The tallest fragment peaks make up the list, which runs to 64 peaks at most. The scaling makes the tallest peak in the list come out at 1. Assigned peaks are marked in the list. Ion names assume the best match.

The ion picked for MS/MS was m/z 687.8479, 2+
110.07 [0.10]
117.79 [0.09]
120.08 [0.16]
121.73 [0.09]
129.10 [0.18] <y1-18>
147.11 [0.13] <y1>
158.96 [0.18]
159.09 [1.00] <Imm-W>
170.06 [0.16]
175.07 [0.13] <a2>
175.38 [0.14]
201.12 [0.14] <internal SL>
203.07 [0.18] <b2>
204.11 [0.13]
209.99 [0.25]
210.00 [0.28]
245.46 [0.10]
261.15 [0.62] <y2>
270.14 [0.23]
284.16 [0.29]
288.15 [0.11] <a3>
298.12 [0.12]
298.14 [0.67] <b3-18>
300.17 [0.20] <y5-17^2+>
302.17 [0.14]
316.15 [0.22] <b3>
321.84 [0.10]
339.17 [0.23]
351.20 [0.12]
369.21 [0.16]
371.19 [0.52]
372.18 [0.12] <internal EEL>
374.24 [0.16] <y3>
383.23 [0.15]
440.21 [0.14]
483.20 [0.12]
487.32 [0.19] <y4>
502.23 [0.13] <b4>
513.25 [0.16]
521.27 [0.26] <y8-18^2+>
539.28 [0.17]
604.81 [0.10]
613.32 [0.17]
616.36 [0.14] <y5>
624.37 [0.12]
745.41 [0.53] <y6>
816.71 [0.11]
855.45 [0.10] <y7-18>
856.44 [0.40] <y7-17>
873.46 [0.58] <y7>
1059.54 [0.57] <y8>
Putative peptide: DSLWQEELINK
Confidence: confident
Also possible: -
Calculated mass: 1373.6827 Da
Precursor error: -1.1 ppm
Protein match: CRISPR-associated nuclease/helicase Cas3 (cas3, A0A2K5ATK8)
Residues: 296-306
Observed mass: 1373.681 Da
Stretches of unproven order: D1-S2

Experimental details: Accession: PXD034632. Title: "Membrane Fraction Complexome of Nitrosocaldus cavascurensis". Material from Candidatus Nitrosocaldus cavascurensis was analysed. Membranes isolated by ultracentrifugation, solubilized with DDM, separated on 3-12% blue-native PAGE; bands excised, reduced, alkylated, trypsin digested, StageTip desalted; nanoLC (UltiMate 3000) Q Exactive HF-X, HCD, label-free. Sample details: material: cell membrane fraction; medium: freshwater medium with 1 mM ammonium chloride and 1 mM pyruvate; setting: bioreactor batch culture at 68 °C, pH 7.0; extract: n-dodecyl-beta-D-maltoside solubilized membrane proteins, blue-native PAGE gel bands. Protein cleavage by trypsin. The software merged each recognised isotope cluster into one peak at charge 1.